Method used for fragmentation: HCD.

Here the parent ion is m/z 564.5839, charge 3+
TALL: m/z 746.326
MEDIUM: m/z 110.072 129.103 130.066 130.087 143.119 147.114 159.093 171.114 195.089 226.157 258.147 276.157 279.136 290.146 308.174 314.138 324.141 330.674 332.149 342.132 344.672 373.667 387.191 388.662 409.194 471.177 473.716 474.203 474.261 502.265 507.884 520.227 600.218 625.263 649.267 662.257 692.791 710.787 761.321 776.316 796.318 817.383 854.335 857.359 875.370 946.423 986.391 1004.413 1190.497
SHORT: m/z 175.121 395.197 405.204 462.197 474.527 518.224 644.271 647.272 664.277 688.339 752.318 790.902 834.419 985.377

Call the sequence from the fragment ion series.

The precursor m/z of 564.5839 at charge 3+ translates to a neutral mass of 1690.730 Da.

Starting from water plus a proton (19.018), the y series reads from the C-terminus:
y1 147.114: +128.096 = K
y2 276.157: +129.043 = E
y3 405.204: +129.047 = E
y4 520.227: +115.023 = D
y5 649.267: +129.040 = E
y6 746.326: +97.059 = P
y7 875.370: +129.044 = E
y8 1004.413: +129.043 = E
y9 1190.497: +186.084 = W
Subtracting the last y ion from MH+: 501.24 = a gap of unknown composition

Series: b; read from: N-terminus; start: a proton (1.007):
b2 171.114: +170.107 = possibly A + V, or G + L/I
b3 308.174: +137.060 = H
b? 688.339: +380.165 = a gap of unknown composition
b? 817.383: +129.044 = E
b? 946.423: +129.040 = E

Joining the ladders at b 308.174 and y 1190.497: 194.07 = possibly G + H

These singly charged ions give only part of the sequence: (170.107 Da)H(194.07 Da)WEEPEDEEK.

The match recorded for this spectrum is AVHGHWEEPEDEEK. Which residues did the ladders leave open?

170.107 = AV (calculated 170.106)
194.07 = GH (calculated 194.080)
Calculated mass 1690.722 Da; observed 1690.730 Da.

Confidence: near certain, 99%
Explained peaks: 110.072 is Imm-H, 129.103 is y(1)-H2O, 130.087 is y(1)-NH3, 143.119 is a(2), 147.114 is y(1), 159.093 is Imm-W, 171.114 is b(2), 195.089 is internal HG, 258.147 is y(2)-H2O, 276.157 is y(2), 308.174 is b(3), 332.149 is internal HGH, 342.132 is internal PED, 344.672 is b(6)++, 373.667 is y(6)++, 387.191 is y(3)-H2O, 405.204 is y(3), 409.194 is b(7)++, 462.197 is y(11)+++, 471.177 is internal EPED, 473.716 is b(8)++, 507.884 is y(12)+++, 520.227 is y(4), 600.218 is internal PEDEE, 649.267 is y(5), 664.277 is y(10)++, 688.339 is b(6), 692.791 is y(11)++, 746.326 is y(6), 752.318 is y(12)-H2O++, 761.321 is y(12)++, 817.383 is b(7), 857.359 is y(7)-H2O, 875.370 is y(7), 946.423 is b(8), 1004.413 is y(8), 1190.497 is y(9)